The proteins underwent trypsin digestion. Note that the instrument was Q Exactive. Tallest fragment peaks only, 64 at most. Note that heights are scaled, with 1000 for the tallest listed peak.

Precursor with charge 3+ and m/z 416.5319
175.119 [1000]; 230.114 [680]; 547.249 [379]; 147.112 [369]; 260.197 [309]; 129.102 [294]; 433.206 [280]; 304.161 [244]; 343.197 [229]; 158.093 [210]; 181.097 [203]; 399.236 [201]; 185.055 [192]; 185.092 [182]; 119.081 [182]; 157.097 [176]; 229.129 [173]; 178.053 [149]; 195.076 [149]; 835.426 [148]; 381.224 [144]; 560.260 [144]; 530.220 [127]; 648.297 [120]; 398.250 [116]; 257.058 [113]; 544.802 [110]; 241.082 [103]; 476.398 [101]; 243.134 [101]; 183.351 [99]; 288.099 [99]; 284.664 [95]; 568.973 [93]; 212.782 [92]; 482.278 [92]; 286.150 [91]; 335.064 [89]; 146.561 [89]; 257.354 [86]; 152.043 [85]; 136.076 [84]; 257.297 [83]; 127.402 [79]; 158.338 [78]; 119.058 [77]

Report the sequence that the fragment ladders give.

The precursor ion (m/z 416.5319, charge 3+) has a neutral mass of 1246.574 Da.

y-ion ladder, read starting at the C-terminus, from H2O plus a proton (19.018):
y1 175.119: +156.101 = R
y2 304.161: +129.042 = E
y3 433.206: +129.045 = E
y4 547.249: +114.043 = N
y5 648.297: +101.048 = T
MH+ minus the last y ion: 599.28 = a gap (residues unknown)

b ladder as read from the N-terminus, with a proton (1.007) as the base:
b2 230.114: +229.107 = perhaps Q + T (order unknown)
b3 343.197: +113.083 = L/I

Between the cleavages of b 343.197 and y 648.297, by the precursor mass: 257.09 = perhaps C(+57.02) + P, or E + Q (order unknown)

So far the sequence reads [229.107]L[257.09]TNEER, with masses in place of the unread parts. Each L may be isoleucine.

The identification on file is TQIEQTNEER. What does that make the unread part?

229.107 = TQ (calculated 229.106)
257.09 = EQ (calculated 257.101)
The whole peptide comes to 1246.579 Da, against 1246.574 measured.

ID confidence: 99%
What each peak is: {"175.119": "y1", "230.114": "b2", "547.249": "y4", "433.206": "y3", "304.161": "y2", "343.197": "b3", "158.093": "y1-17", "530.220": "y4-17", "648.297": "y5", "243.134": "internal IE", "286.150": "y2-18"}